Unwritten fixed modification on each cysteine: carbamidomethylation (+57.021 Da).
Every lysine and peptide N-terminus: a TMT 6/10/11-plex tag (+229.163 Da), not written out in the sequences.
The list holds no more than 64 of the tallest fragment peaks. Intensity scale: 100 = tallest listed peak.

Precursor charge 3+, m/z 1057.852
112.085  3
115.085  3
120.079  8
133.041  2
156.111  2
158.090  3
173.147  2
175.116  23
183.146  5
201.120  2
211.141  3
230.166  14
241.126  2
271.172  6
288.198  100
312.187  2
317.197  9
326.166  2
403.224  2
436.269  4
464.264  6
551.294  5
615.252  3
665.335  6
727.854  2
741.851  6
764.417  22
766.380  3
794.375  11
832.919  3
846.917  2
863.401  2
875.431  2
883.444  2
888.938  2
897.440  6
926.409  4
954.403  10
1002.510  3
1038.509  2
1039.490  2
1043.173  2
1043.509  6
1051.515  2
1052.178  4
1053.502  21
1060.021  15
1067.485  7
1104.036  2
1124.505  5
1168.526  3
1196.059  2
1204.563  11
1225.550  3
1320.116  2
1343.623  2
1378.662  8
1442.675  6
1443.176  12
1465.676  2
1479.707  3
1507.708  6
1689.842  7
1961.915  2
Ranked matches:
1. SFSNECLGTTRPITPIDSSDFTLDIR | 99%
Modified residues: only the fixed ones
Calculated monoisotopic mass: 3170.5757 Da
Matched intensity: 89%
Organism: Mus musculus
Neutral mass: 3170.534 Da
Residues whose order the peaks leave open: T10-R11, P12-I13, P15-I16, S18-D20, F21-L23
Marked peaks: 112.09 = R-NH3 immonium | 120.08 = F immonium | 133.04 = C(cam) immonium | 158.09 = y1-NH3 | 175.12 = y1 | 183.15 = int. PI-CO | 211.14 = int. PI | 230.17 = whole tag | 271.17 = y2-NH3 | 288.20 = y2 | 312.19 = int. PIT | 317.20 = b1 | 326.17 = int. PID | 403.22 = y3 | 436.27 = a2 | 464.26 = b2 | 551.29 = b3 | 615.25 = int. PIDSSD | 665.34 = b4 | 741.85 = b11(2+) | 764.42 = y6 | 766.38 = a5 | 794.38 = b5 | 846.92 = b13(2+) | 897.44 = b14(2+) | 926.41 = a6 | 954.40 = b6 | 1002.51 = b16(2+) | 1039.49 = a7 | 1051.52 = b17-NH3(2+) | 1052.18 = p-NH3(3+) | 1053.50 = y9 | 1060.02 = b17(2+) | 1067.49 = b7 | 1124.51 = b8 | 1168.53 = y10 | 1196.06 = b20-NH3(2+) | 1204.56 = b20(2+) | 1225.55 = b9 | 1320.12 = b22-NH3(2+) | 1378.66 = y12 | 1442.68 = b24(2+) | 1443.18 = b24(2+) 13C | 1465.68 = b11-NH3 | 1479.71 = y13 | 1689.84 = y15

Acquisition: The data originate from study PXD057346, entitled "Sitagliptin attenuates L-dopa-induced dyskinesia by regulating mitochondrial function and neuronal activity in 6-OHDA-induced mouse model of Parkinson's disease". This one is from Mus musculus. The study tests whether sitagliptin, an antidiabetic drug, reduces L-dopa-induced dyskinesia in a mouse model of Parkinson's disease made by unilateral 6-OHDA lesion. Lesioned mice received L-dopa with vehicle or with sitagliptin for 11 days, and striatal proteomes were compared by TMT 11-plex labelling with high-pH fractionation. Recorded for this sample: run type: fraction series; material: striatum; mixed conditions: vehicle + L-dopa and sitagliptin + L-dopa; fraction: fraction 01. Protease: trypsin. For these measurements the instrument was Orbitrap Exploris 240 and fragmentation was done by HCD.